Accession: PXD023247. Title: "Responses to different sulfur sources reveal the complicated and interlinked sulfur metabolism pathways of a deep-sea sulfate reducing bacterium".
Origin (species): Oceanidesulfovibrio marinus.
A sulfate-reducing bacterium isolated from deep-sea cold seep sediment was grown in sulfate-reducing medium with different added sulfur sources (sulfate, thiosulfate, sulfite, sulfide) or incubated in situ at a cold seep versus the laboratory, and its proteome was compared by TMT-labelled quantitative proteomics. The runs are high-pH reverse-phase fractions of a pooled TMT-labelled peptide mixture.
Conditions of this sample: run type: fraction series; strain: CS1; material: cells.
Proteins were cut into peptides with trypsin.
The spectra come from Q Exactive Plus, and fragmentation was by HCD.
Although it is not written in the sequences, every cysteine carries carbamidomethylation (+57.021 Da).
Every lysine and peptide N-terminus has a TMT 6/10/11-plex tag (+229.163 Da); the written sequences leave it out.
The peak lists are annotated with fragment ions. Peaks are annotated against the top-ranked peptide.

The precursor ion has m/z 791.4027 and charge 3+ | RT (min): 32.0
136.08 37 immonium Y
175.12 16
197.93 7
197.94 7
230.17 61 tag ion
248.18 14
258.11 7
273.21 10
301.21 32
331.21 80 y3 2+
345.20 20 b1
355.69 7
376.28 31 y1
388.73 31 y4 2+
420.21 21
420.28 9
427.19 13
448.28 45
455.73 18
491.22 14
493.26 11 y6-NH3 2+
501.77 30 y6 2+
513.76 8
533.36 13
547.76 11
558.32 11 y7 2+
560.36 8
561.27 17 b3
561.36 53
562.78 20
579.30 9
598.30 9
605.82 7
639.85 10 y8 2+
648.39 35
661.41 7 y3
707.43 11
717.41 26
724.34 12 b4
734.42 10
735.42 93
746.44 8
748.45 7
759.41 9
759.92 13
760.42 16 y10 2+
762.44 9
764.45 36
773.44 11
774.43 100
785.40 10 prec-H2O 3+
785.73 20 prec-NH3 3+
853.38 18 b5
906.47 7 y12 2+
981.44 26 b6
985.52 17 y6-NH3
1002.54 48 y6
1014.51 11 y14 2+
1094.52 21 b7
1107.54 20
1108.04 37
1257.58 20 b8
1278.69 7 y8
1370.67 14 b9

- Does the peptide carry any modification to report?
  No, there is none to report.

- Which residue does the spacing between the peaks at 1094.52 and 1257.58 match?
  Peak-to-peak difference 163.06; matches tyrosine (Y), residue mass 163.06.

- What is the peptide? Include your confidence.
  DSEYEQLYIPEDREK
Probability: 0.90
Not ruled out: none found

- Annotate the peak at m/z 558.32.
  At m/z 558.32 the ion is y7 2+, which denotes the last 7 residues (IPEDREK), charge 2+.